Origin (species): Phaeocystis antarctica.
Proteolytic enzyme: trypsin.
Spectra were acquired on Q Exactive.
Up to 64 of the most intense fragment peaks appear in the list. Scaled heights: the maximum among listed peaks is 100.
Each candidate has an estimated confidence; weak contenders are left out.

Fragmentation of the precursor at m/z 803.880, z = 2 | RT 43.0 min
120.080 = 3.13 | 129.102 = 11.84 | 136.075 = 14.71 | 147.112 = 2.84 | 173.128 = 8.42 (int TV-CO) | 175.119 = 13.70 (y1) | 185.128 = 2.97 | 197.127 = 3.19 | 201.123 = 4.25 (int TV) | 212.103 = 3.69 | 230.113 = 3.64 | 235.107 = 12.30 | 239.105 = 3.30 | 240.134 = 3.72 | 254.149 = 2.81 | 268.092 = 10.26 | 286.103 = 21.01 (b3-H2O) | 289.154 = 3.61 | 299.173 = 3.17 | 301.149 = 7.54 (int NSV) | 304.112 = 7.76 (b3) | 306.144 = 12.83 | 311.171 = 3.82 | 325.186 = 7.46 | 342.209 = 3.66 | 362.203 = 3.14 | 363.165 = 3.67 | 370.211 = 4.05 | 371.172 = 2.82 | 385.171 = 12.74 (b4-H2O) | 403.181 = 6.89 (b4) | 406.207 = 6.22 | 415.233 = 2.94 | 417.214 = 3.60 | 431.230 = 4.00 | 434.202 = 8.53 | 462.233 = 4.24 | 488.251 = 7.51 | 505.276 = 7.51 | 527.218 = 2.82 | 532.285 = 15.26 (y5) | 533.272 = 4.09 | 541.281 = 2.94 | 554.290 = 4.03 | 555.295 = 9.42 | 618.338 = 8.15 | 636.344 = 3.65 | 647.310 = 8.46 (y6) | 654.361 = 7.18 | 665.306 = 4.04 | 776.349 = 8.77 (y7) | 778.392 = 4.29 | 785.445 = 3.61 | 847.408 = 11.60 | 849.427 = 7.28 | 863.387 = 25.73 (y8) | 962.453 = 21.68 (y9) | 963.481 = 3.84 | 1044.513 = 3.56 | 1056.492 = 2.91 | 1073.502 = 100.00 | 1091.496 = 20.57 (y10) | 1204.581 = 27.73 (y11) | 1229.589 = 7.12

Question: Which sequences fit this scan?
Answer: {"DSTVLEVSEDGNSVR": 0.99}

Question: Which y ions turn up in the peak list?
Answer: y1, y5, y6, y7, y8, y9, y10 and y11.